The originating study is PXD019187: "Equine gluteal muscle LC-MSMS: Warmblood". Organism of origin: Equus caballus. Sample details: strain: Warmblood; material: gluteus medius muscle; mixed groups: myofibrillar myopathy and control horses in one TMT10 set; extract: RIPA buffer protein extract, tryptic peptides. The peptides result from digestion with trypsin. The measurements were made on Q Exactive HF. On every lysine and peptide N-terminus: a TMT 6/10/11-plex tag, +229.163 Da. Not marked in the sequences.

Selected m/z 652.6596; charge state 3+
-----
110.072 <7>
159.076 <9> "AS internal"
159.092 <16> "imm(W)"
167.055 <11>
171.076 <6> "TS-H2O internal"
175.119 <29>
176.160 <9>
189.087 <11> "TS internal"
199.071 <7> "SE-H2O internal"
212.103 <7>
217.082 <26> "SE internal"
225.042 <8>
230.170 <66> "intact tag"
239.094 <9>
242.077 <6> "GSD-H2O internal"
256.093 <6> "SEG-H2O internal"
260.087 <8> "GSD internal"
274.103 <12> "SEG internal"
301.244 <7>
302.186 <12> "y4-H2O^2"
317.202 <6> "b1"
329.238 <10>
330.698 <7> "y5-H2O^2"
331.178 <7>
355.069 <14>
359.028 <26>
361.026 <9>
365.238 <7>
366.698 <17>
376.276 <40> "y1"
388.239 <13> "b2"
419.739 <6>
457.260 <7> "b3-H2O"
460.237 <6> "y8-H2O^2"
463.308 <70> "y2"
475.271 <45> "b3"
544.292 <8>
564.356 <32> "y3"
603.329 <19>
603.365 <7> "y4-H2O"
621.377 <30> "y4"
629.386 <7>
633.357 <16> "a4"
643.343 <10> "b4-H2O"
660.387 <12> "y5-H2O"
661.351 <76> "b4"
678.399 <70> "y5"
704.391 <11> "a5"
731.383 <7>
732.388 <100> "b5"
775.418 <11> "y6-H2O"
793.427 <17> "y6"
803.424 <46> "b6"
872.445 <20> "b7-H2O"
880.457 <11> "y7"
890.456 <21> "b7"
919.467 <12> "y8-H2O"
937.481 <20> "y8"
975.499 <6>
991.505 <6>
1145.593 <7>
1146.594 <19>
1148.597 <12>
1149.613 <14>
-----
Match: SASWAASEGSDGGTSK (prob. 0.99)
Modifications: only the fixed ones
Theoretical neutral mass: 1954.9638 Da
Intensity explained: 76%
Observed mass: 1954.957 Da
Stretches of unproven order: none